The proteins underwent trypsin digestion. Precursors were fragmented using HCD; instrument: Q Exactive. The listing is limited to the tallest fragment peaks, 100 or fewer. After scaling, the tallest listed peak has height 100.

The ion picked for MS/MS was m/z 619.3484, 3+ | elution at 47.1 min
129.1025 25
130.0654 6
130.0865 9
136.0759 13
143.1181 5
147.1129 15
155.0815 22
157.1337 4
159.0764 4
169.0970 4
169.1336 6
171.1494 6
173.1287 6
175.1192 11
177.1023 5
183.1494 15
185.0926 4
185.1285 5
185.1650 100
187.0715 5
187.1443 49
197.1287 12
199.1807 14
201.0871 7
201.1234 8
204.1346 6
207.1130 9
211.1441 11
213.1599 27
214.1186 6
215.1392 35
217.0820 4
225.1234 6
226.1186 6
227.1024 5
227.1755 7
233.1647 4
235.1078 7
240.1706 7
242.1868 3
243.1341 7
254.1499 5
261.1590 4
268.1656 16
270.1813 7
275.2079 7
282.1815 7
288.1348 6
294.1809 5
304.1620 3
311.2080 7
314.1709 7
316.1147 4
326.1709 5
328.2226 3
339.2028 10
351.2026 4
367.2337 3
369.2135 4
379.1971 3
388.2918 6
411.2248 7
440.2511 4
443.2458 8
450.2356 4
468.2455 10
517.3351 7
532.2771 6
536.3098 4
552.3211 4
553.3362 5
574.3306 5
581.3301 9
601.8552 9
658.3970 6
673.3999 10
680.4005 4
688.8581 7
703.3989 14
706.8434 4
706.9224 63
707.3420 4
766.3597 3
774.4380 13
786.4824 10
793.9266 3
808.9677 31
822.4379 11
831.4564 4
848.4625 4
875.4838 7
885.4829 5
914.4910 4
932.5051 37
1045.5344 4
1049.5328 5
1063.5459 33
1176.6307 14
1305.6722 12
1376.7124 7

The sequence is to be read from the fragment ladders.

Precursor at m/z 619.3484 and 3+, hence neutral mass 1855.023 Da.

We read the y series from the C-terminus, starting from water plus a proton (19.018):
y1 147.1129: +128.0951 = K
y2 275.2079: +128.0950 = K
y3 388.2918: +113.0839 = L/I
y4 517.3351: +129.0433 = E
y 703.3989: +186.0638 = a gap, perhaps W, or A + D, or E + G
y 774.4380: +71.0391 = A
y 875.4838: +101.0458 = T
y 932.5051: +57.0213 = G
y 1063.5459: +131.0408 = M
y 1176.6307: +113.0848 = L/I
y 1305.6722: +129.0415 = E
y 1376.7124: +71.0402 = A
Intact peptide (MH+) less the final y ion: 479.32 = a gap, not read here

b ladder from the N-terminus, baseline proton = 1.007:
b2 213.1599: +212.1526 = a gap, perhaps L/I + V
b3 270.1813: +57.0214 = G
b4 367.2337: +97.0524 = P
b 680.4005: +313.1668 = a gap, not read here

The complement of y 1376.7124 lies 113.09 from b 367.2337: L/I

Reading, N- to C-terminus: [212.1526]GPLAELMGTA[186.0638]ELKK (unresolved stretches are given as masses). Read L as L or I.

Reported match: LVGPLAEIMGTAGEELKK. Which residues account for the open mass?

LV accounts for the 212.1526 gap (calc. 212.152).
GE accounts for the 186.0638 gap (calc. 186.064).
The peptide's calculated mass is 1855.012 Da.

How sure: 0.99
Fragment matches:
a(2): 185.1650
y(9): 932.5051
y(10): 1063.5459
b(2): 213.1599
y(1)-H2O: 129.1025
int GPL: 268.1656
y(1): 147.1129
y(6): 703.3989
y(11): 1176.6307
y(7): 774.4380
y(12): 1305.6722
y(16)²⁺: 822.4379
int GPLA: 339.2028
y(1)-NH3: 130.0865
int LAE: 314.1709
int PLA: 282.1815
y(13)²⁺: 688.8581
int PLAE: 411.2248
y(8): 875.4838
y(13): 1376.7124
y(4): 517.3351
y(2): 275.2079
b(3): 270.1813
y(3): 388.2918
y(10)²⁺: 532.2771
int VGP: 254.1499
int GEE: 316.1147
b(7): 680.4005
y(9)-H2O: 914.4910
y(10)-H2O: 1045.5344
b(4): 367.2337
y(15)²⁺: 793.9266
a(3): 242.1868